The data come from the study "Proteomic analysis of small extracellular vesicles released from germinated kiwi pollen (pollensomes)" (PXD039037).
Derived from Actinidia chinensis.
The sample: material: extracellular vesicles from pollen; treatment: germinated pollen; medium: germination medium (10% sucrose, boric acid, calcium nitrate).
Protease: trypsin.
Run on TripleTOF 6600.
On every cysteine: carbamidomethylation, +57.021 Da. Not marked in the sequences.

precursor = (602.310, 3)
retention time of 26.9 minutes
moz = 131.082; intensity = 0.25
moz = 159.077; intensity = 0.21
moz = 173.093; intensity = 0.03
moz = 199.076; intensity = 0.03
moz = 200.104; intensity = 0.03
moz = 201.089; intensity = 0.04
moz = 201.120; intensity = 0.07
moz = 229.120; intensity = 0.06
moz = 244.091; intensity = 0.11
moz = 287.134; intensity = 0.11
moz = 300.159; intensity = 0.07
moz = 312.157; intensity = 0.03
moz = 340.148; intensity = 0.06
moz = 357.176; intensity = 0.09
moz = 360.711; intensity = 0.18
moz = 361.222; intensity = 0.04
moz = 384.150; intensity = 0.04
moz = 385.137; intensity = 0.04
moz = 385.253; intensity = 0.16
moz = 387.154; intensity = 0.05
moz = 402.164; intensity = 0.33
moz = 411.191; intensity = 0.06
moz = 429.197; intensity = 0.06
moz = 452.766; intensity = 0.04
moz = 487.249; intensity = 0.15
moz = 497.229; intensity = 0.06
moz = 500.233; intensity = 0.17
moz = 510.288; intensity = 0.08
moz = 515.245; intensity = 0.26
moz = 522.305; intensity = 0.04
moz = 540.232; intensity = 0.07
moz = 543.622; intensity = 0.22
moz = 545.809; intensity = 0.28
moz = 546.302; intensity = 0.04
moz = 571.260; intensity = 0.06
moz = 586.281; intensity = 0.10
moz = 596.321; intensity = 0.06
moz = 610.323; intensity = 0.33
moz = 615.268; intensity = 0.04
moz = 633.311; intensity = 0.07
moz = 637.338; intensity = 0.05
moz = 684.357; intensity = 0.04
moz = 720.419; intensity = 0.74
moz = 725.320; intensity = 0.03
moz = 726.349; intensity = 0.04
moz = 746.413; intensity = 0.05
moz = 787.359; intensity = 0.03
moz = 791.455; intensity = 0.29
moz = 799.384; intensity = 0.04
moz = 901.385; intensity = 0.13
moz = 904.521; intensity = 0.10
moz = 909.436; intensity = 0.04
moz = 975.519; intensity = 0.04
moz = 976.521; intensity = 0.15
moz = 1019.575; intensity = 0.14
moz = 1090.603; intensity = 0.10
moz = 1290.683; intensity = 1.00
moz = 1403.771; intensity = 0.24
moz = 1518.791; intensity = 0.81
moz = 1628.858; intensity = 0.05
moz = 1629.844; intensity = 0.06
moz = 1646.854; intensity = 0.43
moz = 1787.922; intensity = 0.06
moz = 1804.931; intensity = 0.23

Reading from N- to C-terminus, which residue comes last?
Arginine (R).

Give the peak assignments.
385.253 y3 +PIR, 522.305 y4 +H, 720.419 y6 +PT, 360.711 y6^2+, 791.455 y7 +A, 904.521 y8 +L, 452.766 y8^2+, 1019.575 y9 +D, 510.288 y9^2+, 1090.603 y10 +A, 545.809 y10^2+, 610.323 y11^2+ +E, 1290.683 y12 +A, 1403.771 y13 +I, 1518.791 y14 +D, 1646.854 y15 +Q, 159.077 b2 +SA, 287.134 b3 +Q, 402.164 b4 +D, 515.245 b5 +I, 586.281 b6 +A, 901.385 b9 +EAD, 637.338 y12-NH3^2+, 1628.858 y15-H2O, 1629.844 y15-NH3, 384.150 b4-H2O, 385.137 b4-NH3, 497.229 b5-H2O, 131.082 a2, 487.249 a5, 1804.931 precursor, 173.093 internal AE-CO, 200.104 internal AQ, 201.089 internal AE, 229.120 internal DI, 244.091 internal QD, 357.176 internal QDI, 387.154 internal AEAD, 429.197 internal DIAE, 546.302 internal PTHPI

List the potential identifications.
SAQDIAEADLAPTHPIR
Est. probability: 99%